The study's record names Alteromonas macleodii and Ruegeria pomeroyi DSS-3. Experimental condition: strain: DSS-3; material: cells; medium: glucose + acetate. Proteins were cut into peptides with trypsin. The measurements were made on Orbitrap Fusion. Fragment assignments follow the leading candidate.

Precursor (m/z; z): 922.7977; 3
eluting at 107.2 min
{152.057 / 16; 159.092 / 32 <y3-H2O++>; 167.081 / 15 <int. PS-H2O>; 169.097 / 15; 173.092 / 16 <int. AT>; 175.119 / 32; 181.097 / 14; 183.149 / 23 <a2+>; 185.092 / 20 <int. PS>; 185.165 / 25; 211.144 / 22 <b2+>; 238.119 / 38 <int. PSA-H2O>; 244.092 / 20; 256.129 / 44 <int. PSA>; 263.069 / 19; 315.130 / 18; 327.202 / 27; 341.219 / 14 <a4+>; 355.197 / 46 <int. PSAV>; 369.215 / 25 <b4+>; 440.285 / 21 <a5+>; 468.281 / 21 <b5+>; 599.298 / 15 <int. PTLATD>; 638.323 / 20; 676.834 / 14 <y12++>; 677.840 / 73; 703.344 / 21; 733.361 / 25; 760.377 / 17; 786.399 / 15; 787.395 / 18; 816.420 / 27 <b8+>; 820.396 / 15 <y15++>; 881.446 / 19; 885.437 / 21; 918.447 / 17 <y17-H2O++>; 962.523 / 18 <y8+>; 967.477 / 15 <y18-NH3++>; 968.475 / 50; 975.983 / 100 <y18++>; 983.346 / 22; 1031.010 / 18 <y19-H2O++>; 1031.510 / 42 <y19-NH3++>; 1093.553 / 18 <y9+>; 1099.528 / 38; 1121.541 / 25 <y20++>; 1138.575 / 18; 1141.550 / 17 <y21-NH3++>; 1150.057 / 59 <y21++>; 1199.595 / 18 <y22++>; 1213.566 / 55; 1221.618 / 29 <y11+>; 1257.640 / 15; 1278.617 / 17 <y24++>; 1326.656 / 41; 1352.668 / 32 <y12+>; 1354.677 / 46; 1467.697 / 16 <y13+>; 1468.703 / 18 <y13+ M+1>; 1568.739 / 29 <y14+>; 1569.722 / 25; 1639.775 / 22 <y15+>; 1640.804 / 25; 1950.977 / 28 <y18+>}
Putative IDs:
  IPSAVGYQPTLATDMGAMQERITSTK: 90%
Formula: C118H196N32O40S2
Calculated monoisotopic mass: 2765.3728 Da
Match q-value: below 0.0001
Organism: Ruegeria pomeroyi
Neutral mass: 2765.371 Da